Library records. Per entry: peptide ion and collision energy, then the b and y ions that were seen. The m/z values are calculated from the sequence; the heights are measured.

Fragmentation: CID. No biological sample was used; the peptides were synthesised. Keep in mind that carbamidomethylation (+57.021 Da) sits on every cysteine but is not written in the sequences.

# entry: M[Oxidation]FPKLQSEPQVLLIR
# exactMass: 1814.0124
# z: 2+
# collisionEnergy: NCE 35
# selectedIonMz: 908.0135
| m/z (Th) | I | ion |
| ----- | ----- | ----- |
| 401.287 | 30 | y3 |
| 514.371 | 50 | y4 |
| 520.259 | 20 | b4 |
| 613.440 | 20 | y5 |
| 633.343 | 50 | b5 |
| 648.388 | 10 | y11++ |
| 707.874 | 10 | b12++ |
| 712.435 | 30 | y12++ |
| 741.498 | 10 | y6 |
| 761.401 | 1000 | b6 |
| 834.496 | 40 | y14++ |
| 838.551 | 410 | y7 |
| 848.433 | 20 | b7 |
| 967.594 | 100 | y8 |
| 977.476 | 70 | b8 |
| 1054.625 | 310 | y9 |
| 1182.684 | 300 | y10 |
| 1295.768 | 260 | y11 |
| 1301.656 | 20 | b11 |
| 1414.740 | 20 | b12 |
| 1423.863 | 20 | y12 |
| 1520.916 | 70 | y13 |
| 1640.908 | 20 | b14 |

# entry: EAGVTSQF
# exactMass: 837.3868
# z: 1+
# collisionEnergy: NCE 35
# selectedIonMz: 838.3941
| m/z (Th) | I | ion |
| ----- | ----- | ----- |
| 258.108 | 64 | b3 |
| 294.145 | 192 | y2 |
| 357.177 | 43 | b4 |
| 381.177 | 181 | y3 |
| 458.225 | 266 | b5 |
| 482.225 | 606 | y4 |
| 545.257 | 266 | b6 |
| 581.293 | 64 | y5 |
| 638.314 | 521 | y6 |
| 673.315 | 1000 | b7 |
| 709.352 | 21 | y7 |

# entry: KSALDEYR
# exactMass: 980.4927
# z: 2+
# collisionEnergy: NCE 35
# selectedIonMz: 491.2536
| m/z (Th) | I | ion |
| ----- | ----- | ----- |
| 175.119 | 50 | y1 |
| 216.134 | 20 | b2 |
| 258.145 | 10 | b5++ |
| 287.171 | 10 | b3 |
| 338.182 | 630 | y2 |
| 400.255 | 30 | b4 |
| 404.198 | 10 | b7++ |
| 427.206 | 30 | y7++ |
| 467.225 | 270 | y3 |
| 515.282 | 120 | b5 |
| 582.252 | 210 | y4 |
| 644.325 | 310 | b6 |
| 695.336 | 160 | y5 |
| 766.373 | 340 | y6 |
| 807.388 | 30 | b7 |
| 853.405 | 1000 | y7 |